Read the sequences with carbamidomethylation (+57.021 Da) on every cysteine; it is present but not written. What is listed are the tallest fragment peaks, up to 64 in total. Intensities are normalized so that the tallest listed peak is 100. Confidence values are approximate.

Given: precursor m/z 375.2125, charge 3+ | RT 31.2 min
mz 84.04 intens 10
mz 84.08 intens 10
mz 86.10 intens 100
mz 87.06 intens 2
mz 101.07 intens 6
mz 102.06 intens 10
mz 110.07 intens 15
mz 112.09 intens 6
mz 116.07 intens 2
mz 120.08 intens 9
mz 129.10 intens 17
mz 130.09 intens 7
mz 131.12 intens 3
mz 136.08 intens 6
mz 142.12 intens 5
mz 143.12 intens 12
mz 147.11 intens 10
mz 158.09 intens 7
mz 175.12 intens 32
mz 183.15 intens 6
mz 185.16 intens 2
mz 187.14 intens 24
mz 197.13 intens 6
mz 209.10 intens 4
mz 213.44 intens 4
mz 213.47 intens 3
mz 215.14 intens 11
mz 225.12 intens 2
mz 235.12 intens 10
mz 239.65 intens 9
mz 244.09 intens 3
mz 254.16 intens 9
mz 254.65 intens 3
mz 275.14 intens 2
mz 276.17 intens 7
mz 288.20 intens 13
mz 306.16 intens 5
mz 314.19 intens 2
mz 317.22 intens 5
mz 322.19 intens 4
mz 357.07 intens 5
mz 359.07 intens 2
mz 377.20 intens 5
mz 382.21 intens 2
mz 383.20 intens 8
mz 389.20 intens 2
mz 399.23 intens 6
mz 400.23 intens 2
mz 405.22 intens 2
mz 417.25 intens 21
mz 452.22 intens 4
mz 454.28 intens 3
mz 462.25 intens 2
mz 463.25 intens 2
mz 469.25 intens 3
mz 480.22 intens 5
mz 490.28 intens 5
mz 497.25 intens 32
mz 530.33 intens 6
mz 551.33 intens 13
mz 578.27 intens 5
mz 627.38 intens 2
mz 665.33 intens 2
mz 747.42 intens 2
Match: RPENPIEIR
Reliability: 0.99
Chemical formula: C48H82N16O15
Monoisotopic mass: 1122.6146 Da
Backbone bonds with an ion: 7 of 8
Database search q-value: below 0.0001
Protein: Vitellogenin domain-containing protein (DPMN_085284, A0A9D3YGL5)
Position in protein: 510-518
Taxon: Dreissena polymorpha
Neutral mass: 1122.616 Da
Residues the ladder does not order: R1-P2
Assignments:
* 175.12 = y_1
* 288.20 = y_2
* 417.25 = y_3
* 530.33 = y_4
* 627.38 = y_5
* 314.19 = y_5²⁺
* 254.16 = b_2
* 383.20 = b_3
* 497.25 = b_4
* 158.09 = y_1-NH3
* 399.23 = y_3-H2O
* 480.22 = b_4-NH3
* 469.25 = a_4
* 244.09 = int(EN)
* 84.04 = imm E-H2O
* 86.10 = imm L/I
* 87.06 = imm N
* 102.06 = imm E
* 112.09 = imm R-NH3

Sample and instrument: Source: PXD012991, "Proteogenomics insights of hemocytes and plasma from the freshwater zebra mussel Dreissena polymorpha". Sampled organism(s): Dreissena polymorpha. Protease used: trypsin. Acquisition was done on Q Exactive.